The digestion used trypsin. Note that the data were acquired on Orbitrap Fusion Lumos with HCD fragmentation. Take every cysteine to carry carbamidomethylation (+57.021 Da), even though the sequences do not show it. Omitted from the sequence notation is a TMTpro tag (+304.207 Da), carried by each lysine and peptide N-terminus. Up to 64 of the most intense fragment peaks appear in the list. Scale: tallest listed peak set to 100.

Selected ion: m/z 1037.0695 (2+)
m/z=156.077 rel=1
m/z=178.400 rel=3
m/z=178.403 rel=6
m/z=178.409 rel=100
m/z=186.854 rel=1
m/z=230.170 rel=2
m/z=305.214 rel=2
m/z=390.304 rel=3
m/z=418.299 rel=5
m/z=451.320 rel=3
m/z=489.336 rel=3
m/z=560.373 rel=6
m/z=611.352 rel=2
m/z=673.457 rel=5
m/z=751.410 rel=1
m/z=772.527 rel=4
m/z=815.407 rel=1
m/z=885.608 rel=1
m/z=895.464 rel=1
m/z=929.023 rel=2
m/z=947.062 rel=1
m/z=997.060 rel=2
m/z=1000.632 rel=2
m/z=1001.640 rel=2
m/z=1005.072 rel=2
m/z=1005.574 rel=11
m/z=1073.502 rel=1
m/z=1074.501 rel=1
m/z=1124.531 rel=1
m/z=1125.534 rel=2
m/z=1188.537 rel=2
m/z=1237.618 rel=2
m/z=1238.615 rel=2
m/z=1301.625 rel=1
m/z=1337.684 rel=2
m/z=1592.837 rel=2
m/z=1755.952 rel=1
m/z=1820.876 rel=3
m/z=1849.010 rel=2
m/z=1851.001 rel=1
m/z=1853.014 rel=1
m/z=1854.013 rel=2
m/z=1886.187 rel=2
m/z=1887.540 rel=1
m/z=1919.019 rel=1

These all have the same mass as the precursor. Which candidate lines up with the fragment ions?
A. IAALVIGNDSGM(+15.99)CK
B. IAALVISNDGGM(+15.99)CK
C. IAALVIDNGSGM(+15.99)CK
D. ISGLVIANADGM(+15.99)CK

Result: C, IAALVIDNGSGM(+15.99)CK. Matching the b and y ions to the spectrum gives 11 for A, 11 for B, 13 for C and 4 for D.

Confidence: confident
Ions assigned: 560.373 (b3), 673.457 (b4), 418.299 (b1), 772.527 (b5), 489.336 (b2), 451.320 (y1), 390.304 (a1), 611.352 (y2), 1238.615 (y9-64 isotope), 1001.640 (b7 isotope), 1000.632 (b7), 305.214 (cleaved tag), 1188.537 (y8), 1237.618 (y9-64), 1005.072 (p-64^2+), 1125.534 (y8-64 isotope), 1124.531 (y8-64), 1301.625 (y9), 885.608 (b6), 1074.501 (y7 isotope), 1073.502 (y7), 751.410 (y4-64), 895.464 (y6-64), 815.407 (y4)